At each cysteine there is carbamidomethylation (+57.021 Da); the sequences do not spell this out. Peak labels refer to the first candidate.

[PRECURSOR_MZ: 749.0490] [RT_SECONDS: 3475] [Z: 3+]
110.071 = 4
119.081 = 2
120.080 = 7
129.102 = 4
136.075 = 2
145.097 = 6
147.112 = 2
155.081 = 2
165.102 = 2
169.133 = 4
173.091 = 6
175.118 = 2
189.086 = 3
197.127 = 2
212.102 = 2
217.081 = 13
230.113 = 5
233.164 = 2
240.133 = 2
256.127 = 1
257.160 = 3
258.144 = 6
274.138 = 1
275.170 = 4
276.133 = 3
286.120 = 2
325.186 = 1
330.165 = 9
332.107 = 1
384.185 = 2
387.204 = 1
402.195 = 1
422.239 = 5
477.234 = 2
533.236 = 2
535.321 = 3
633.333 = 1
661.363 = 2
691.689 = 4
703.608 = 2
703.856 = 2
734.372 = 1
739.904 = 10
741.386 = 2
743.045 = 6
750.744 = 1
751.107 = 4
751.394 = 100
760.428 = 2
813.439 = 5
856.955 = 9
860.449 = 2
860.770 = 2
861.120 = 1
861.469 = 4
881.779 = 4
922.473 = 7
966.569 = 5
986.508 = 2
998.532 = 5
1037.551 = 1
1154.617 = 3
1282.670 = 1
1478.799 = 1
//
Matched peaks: 175.118 y1 +R, 661.363 y6, 760.428 y7 +V, 861.469 y8 +T, 998.532 y9 +H, 1154.617 y11 +GV, 1282.670 y12 +Q, 1478.799 y14 +PV, 739.904 y14^2, 813.439 y15^2 +F, 856.955 y16^2 +S, 922.473 y17^2 +M, 986.508 y18^2 +Q, 691.689 y19^3 +T, 173.091 b2 +TA, 274.138 b3 +T, 402.195 b4 +Q, 533.236 b5 +M, 422.239 y8-18^2, 633.333 y12-17^2, 155.081 b2-18, 256.127 b3-18, 384.185 b4-18, 145.097 a2, 743.045 parent-18^3, 325.186 internal PVQ, 110.071 immonium H, 120.080 immonium F
Match: TATQMSFPVQGVHTVAQTVSR
Confidence: secure, 99%
Next best: n/a
Modified residues: none
Molecular formula: C96H157N29O31S
Mass error: -3.1 ppm
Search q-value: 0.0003
Protein match: AT-rich interactive domain-containing protein 2 (ARID2, Q68CP9)
Position in protein: 663-683
Organism: Homo sapiens
Measured neutral mass: 2244.125 Da

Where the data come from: The biological material was derived from Homo sapiens. Conditions of this sample: strain: Expi293F; material: purified recombinant PBAF complex bound to acetylated nucleosome; treatment: DSS cross-linking with ADP-BeF3. Digested with trypsin. Fragmentation was carried out by HCD, with Q Exactive as the instrument.